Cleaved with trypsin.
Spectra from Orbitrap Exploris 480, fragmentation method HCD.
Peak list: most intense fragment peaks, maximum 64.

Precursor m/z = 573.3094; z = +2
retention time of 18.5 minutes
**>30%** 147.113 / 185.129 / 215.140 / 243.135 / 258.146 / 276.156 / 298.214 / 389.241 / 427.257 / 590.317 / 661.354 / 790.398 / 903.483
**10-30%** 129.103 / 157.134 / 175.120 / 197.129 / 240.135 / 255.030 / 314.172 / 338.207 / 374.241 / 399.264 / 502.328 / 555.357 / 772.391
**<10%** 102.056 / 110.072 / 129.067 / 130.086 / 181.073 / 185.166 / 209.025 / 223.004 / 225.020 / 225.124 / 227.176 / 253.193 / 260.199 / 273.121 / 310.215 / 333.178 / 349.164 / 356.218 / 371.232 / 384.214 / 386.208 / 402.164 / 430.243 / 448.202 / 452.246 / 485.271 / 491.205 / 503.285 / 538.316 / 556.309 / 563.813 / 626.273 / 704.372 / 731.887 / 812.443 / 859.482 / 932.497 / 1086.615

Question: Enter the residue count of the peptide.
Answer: Length: 10 residues.

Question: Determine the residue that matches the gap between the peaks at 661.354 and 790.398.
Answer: That is a gap of 129.044, so it matches glutamate (E) (residue mass 129.043).

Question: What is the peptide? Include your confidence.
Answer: EIIEASENLK (almost certain, 99%)

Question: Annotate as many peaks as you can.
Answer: a1 = 102.056, y1-H2O = 129.103, y1-NH3 = 130.086, y1 = 147.113, a2 = 215.140, b2-H2O = 225.124, int. II = 227.176, b2 = 243.135, y2 = 260.199, int. IEA = 314.172, b3-H2O = 338.207, b3 = 356.218, y3 = 374.241, int. ASEN = 402.164, int. IIEA = 427.257, y8++ = 452.246, y4-H2O = 485.271, y4 = 503.285, y5 = 590.317, y6 = 661.354, y7-H2O = 772.391, y7 = 790.398, y8 = 903.483